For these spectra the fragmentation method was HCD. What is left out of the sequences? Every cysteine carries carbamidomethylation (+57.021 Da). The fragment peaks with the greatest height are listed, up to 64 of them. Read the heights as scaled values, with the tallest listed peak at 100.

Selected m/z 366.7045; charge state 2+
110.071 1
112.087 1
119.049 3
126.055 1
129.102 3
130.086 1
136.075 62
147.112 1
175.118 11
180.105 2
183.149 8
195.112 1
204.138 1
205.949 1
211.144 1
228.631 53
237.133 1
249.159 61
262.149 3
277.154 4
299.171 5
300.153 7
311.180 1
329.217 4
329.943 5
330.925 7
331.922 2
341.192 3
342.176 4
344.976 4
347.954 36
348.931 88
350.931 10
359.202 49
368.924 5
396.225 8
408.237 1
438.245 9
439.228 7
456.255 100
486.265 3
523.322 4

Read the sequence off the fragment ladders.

Precursor m/z = 366.7045, charge = 2+, neutral mass = 731.394 Da.

In the y series, reading runs from the C-terminus and begins at water plus a proton (19.018):
y1 175.118: +156.100 = R
y2 262.149: +87.031 = S
y3 359.202: +97.053 = P
y4 456.255: +97.053 = P
Last y ion to MH+: 276.15 = tentatively L/I + Y, order unknown

These singly charged ions give only part of the sequence: [276.15]PPSR.

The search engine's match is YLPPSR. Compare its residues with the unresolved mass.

276.15 Da is YL, whose residues add up to 276.147.
Total: 731.397 Da calculated, 731.394 Da from the precursor.

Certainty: 90%
Labelled peaks: Imm-R-NH3 at 112.087; Imm-Y at 136.075; y_1 at 175.118; int LP-CO at 183.149; int PP at 195.112; int LP at 211.144; y_4++ at 228.631; a_2 at 249.159; y_2 at 262.149; b_2 at 277.154; y_3-H2O at 341.192; y_3-NH3 at 342.176; y_3 at 359.202; y_4-H2O at 438.245; y_4-NH3 at 439.228; y_4 at 456.255